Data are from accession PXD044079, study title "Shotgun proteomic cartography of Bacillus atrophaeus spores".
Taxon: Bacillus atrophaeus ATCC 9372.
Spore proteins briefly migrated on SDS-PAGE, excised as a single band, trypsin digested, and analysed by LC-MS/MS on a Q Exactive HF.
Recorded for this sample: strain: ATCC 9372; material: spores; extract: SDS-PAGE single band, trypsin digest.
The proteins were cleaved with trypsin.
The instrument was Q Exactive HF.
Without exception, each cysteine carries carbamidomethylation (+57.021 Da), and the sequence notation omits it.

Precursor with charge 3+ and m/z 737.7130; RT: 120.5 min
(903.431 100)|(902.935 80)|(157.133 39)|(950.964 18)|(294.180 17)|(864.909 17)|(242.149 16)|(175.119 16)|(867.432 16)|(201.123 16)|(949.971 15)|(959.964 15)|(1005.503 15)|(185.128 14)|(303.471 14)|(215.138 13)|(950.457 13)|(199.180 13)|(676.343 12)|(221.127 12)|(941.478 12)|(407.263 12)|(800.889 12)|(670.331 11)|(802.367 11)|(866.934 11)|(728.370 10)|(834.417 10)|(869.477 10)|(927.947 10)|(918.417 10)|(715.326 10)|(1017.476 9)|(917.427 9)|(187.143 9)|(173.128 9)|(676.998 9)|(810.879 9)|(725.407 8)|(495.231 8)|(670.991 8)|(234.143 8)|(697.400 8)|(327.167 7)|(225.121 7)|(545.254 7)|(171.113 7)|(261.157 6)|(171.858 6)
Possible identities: {"ALQGLGAAGTGPIAMALSADLFK plus a potassium ion in place of a proton (+37.956 Da), site not determined": 0.40}
What each peak is: 157.13 (a2), 185.13 (b2), 242.15 (LGA internal), 294.18 (y2), 407.26 (y3), 800.89 (y16++), 949.97 (y20++)